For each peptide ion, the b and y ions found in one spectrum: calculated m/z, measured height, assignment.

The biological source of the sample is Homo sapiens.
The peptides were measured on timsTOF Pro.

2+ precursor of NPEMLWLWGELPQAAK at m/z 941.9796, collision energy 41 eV
999.5258(100) <y9>
514.2984(94) <y5>
813.4465(69) <y8>
585.2701(62) <b5>
884.4335(59) <b7>
212.1030(49) <b2>
472.1860(43) <b4>
771.3494(42) <b6>
1369.6609(41) <b11>
1298.6892(37) <y11>
1256.5769(34) <b10>
756.4250(33) <y7>
627.3824(30) <y6>
1070.5128(25) <b8>
1112.6099(6) <y10>

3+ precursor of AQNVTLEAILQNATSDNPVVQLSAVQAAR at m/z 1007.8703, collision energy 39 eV
521.8038(100) <y10 2+>
445.2518(61) <y4>
828.4392(48) <y16 2+>
619.8644(48) <y12 2+>
317.1932(47) <y3>
1198.1324(45) <y23 2+>
940.5098(40) <b9>
514.2620(40) <b5>
1041.5505(39) <y20 2+>
1141.6688(39) <y11>
544.3202(37) <y5>
1042.6003(35) <y10>
943.5320(34) <y9>
615.3573(33) <y6>
985.0085(33) <y19 2+>
413.2143(33) <b4>
627.3461(32) <b6>
1053.5939(28) <b10>
702.3893(24) <y7>
1181.6525(24) <b11>
827.4258(20) <b8>
1238.7216(18) <y12>
815.4734(17) <y8>

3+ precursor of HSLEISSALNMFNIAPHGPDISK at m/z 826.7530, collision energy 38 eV
827.4245(100) <y15 2+>
377.6901(79) <b7 2+>
825.4101(77) <b8>
225.0982(76) <b2>
648.3408(69) <y12 2+>
667.3409(62) <b6>
469.7507(60) <b9 2+>
960.4753(55) <b18 2+>
850.4418(51) <y8>
1006.5172(51) <y19 2+>
517.7851(47) <y10 2+>
1127.5804(47) <y21 2+>
616.3301(43) <y6>
592.2924(40) <b11 2+>
1034.5629(40) <y10>
770.8824(39) <y14 2+>
921.4789(39) <y9>
1123.0571(39) <b21 2+>
580.3090(38) <b5>
1052.5371(36) <b10>
1295.6743(35) <y12>
1066.5151(34) <b20 2+>
754.3730(33) <b7>
753.3890(29) <y7>
949.9751(26) <y18 2+>
1148.6058(23) <y11>
1540.7577(17) <y14>
938.4942(13) <b9>
1444.6890(12) <b13>
338.1823(10) <b3>
425.7245(10) <y8 2+>
461.2431(9) <y9 2+>
1183.5776(5) <b11>
413.2087(4) <b8 2+>
1330.6460(4) <b12>

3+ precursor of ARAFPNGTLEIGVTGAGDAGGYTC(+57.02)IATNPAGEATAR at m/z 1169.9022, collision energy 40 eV
1170.6266(100) <b11>
1169.5400(78) <y25 2+>
1169.0500(50) <b24 2+>
418.2408(47) <y4>
928.4999(43) <b9>
1058.5225(42) <y11>
1226.0820(33) <y26 2+>
928.4685(16) <b20 2+>

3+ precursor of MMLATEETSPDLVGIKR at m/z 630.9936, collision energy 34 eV
897.5516(100) <y8>
685.4719(74) <y6>
607.8406(70) <y11 2+>
492.7955(69) <y9 2+>
672.3619(63) <y12 2+>
263.0883(55) <b2>
758.4043(55) <y14 2+>
814.9464(53) <y15 2+>
449.2794(46) <y8 2+>
984.5837(34) <y9>
806.3423(33) <b7>
1343.7166(33) <y12>
800.4988(32) <y7>
473.3195(30) <y4>
722.8857(28) <y13 2+>
376.1723(25) <b3>
572.3879(24) <y5>
1085.6313(22) <y10>
1214.6740(13) <y11>

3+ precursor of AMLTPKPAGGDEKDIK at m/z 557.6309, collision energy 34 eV
1029.5211(100) <y10>
375.2238(81) <y3>
260.1969(77) <y2>
316.1689(74) <b3>
515.2642(65) <y10 2+>
932.4683(64) <y9>
678.3619(55) <y13 2+>
1157.6161(50) <y11>
861.4312(35) <y8>
514.2694(7) <b5>

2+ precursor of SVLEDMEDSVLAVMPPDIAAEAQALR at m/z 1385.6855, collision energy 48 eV
758.4155(100) <y7>
829.4526(83) <y8>
1382.7097(63) <y13>
1154.6165(58) <y11>
1251.6692(40) <y12>
1388.6614(8) <b13>
919.3713(8) <b8>

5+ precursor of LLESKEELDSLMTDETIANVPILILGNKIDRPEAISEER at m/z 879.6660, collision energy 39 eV
807.4157(100) <y14 2+>
1009.9955(100) <b18 2+>
977.0418(91) <y17 2+>
1033.5839(89) <y18 2+>
1188.6659(86) <y21 2+>
745.3763(83) <b13 2+>
529.2742(76) <b9 2+>
1224.1844(75) <y22 2+>
694.8525(74) <b12 2+>
920.4998(69) <y16 2+>
543.7805(65) <y9 2+>
917.9349(64) <b16 2+>
572.7902(61) <b10 2+>
629.3323(57) <b11 2+>
1082.1102(53) <y19 2+>
829.4302(43) <b7>
700.3876(34) <b6>
1144.5732(22) <b10>

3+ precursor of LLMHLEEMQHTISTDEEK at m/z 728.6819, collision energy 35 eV
788.8434(100) <y13 2+>
913.9149(96) <y15 2+>
405.1980(85) <y3>
276.1554(80) <y2>
520.2249(80) <y4>
845.3854(79) <y14 2+>
631.8046(77) <b10 2+>
358.2159(67) <b3>
530.2513(66) <y9 2+>
621.2726(54) <y5>
1125.5431(43) <b9>
997.4846(25) <b8>
866.4440(20) <b7>
821.3887(10) <y7>

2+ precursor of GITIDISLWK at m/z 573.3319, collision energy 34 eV
761.4192(100) <y6>
533.3082(56) <y4>
646.3923(50) <y5>
613.3555(46) <b6>
874.5033(39) <y7>
333.1921(39) <y2>
446.2762(32) <y3>
975.5510(23) <y8>

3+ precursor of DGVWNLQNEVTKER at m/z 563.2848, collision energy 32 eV
502.2620(100) <y8 2+>
615.8255(92) <y10 2+>
761.4152(68) <y6>
875.4581(56) <y7>
272.1241(46) <b3>
1003.5167(43) <y8>
1116.6007(41) <y9>
533.3042(37) <y4>